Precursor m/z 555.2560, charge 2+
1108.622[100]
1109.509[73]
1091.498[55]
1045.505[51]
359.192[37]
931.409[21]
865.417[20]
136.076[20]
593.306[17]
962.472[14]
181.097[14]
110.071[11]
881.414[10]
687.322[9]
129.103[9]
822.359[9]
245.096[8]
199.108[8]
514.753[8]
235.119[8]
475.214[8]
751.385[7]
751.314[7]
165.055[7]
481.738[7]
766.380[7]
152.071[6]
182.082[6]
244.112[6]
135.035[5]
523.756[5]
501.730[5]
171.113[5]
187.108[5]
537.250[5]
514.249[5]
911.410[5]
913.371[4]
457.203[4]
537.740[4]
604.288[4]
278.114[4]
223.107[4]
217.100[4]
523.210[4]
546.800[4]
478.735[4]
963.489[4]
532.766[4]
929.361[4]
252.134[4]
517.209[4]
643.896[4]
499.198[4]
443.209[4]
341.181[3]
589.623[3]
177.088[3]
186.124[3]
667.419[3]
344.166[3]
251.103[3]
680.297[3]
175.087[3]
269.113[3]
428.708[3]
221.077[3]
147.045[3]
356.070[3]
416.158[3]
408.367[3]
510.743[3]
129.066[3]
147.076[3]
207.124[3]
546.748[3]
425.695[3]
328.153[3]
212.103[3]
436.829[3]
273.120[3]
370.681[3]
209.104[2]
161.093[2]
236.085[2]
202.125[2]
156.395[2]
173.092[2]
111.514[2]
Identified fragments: 161.093 is y_2, 359.192 is y_4, 593.306 is y_6, 865.417 is y_9, 962.472 is y_10, 481.738 is y_10 2+, 245.096 is b_2, 416.158 is b_4, 517.209 is b_5, 751.314 is b_7, 475.214 is b_9 2+, 341.181 is y_4-H2O, 181.097 is b_2-CH4SO, 499.198 is b_5-H2O, 687.322 is b_7-CH4SO, 931.409 is b_9-H2O, 501.730 is b_10-H2O 2+, 217.100 is a_2, 546.748 is parent-NH3 2+, 1109.509 is parent, 273.120 is int. NGT, 604.288 is int. PNGTPH, 110.071 is H immonium
First choice: M[Oxidation]PNGTPHPTAA (99%)
PTMs: oxidation on M1
Bonds covered: 6 of 10
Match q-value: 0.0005
Protein's organism: Homo sapiens
Measured neutral mass: 1108.497 Da

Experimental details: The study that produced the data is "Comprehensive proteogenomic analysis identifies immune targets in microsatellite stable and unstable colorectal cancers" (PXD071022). Sample: Homo sapiens. Sample details: material: primary tumor tissue (colon); clinical group: colorectal adenocarcinoma; extract: HLA class I peptides (W6/32 immunoprecipitation). The peptides were measured without protease digestion. Mass spectrometer used: Orbitrap Ascend.